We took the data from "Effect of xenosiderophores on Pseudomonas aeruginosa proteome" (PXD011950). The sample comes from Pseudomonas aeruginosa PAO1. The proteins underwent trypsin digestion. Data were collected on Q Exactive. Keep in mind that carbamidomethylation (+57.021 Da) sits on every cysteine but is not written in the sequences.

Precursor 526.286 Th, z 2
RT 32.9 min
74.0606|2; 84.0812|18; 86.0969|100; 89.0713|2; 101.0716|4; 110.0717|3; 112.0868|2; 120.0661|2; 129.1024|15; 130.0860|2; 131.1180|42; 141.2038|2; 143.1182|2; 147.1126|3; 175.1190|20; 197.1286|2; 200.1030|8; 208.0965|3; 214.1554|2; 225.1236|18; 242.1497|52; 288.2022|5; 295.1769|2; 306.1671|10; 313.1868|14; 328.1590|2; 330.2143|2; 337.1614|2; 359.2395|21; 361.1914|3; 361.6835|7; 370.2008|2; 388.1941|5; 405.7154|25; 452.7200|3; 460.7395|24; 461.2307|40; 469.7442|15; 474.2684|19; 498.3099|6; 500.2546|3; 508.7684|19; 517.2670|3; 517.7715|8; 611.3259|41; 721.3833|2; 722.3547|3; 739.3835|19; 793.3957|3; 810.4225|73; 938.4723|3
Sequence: LQAQHDALR
Confidence: 0.99
Mods: none
Calculated monoisotopic mass: 1050.5570 Da
Cleavages seen: 8 of 8
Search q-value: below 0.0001
Source protein: Probable non-ribosomal peptide synthetase (PA2402, Q9I179)
Taxon: Pseudomonas aeruginosa
Precursor neutral mass: 1050.557 Da
Fragment annotation:
- imm. L/I, 86.0969
- y7, 810.4225
- b2, 242.1497
- y5, 611.3259
- y8-NH3++, 461.2307
- y7++, 405.7154
- y8-H2O++, 460.7395
- y3, 359.2395
- y1, 175.1190
- y6, 739.3835
- y4, 474.2684
- b2-NH3, 225.1236
- y8++, 469.7442
- b3, 313.1868
- y5++, 306.1671
- QA internal, 200.1030
- prec-NH3++, 517.7715
- y6-NH3++, 361.6835
- y2, 288.2022
- imm. Q, 101.0716
- y7-NH3, 793.3957
- y6-H2O++, 361.1914
- y8, 938.4723
- y6-NH3, 722.3547
- imm. H, 110.0717
- a2, 214.1554
- AQH internal, 337.1614
- QAQ internal, 328.1590
- b3-H2O, 295.1769
- imm. R-NH3, 112.0868